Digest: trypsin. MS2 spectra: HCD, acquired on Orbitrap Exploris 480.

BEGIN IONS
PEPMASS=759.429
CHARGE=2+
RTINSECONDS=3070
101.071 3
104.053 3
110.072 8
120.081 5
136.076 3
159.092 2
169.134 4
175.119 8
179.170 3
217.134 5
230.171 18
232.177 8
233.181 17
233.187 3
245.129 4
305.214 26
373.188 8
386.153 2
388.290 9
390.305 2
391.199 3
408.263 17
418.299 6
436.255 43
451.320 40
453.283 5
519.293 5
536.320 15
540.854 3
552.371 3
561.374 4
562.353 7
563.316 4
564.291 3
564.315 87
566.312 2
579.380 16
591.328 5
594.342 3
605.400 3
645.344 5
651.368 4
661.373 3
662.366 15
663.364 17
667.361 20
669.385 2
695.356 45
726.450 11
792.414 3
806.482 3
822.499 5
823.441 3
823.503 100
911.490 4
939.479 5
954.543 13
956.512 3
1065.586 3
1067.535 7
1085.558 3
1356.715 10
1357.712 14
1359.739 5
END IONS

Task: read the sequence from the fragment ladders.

The neutral mass is 1516.843 Da for the 2+ precursor at m/z 759.429.

y fragments, read from the C-terminus, starting with one water and one proton (19.018):
y1 451.320: +432.302 = K(+304.21)
y2 579.380: +128.060 = Q
y3 726.450: +147.070 = F
y4 823.503: +97.053 = P
y5 954.543: +131.040 = M
How far from the last y ion to MH+? 563.31 = tentatively C + R, or M + Q, after taking off the terminal +304.21, order unknown

For the b series, read from the N-terminus and start from a proton (1.007):
b1 436.255: +435.248 = M with the terminal +304.21
b2 564.315: +128.060 = Q
b3 695.356: +131.041 = M
b4 792.414: +97.058 = P
b5 939.479: +147.065 = F
b6 1067.535: +128.056 = Q
Final b -> MH+ less water: 432.31 = K(+304.21)

The peptide matched here is [+304.2071]-MQMPFQK[+304.2071]; its mass is calculated as 1516.839 Da.

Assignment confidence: 0.99
Explained peaks: y1 = 451.32, y2 = 579.38, y3 = 726.45, y4 = 823.50, y5 = 954.54, b1 = 436.26, b2 = 564.32, b3 = 695.36, b4 = 792.41, b5 = 939.48, b6 = 1067.54, y2-NH3 = 562.35, y4-NH3 = 806.48, a1 = 408.26, a2 = 536.32, a3 = 667.36, int. PF-CO = 217.13, int. PF = 245.13, int. PFQ = 373.19, immonium Q = 101.07, immonium M = 104.05, immonium F = 120.08, cleaved tag = 305.21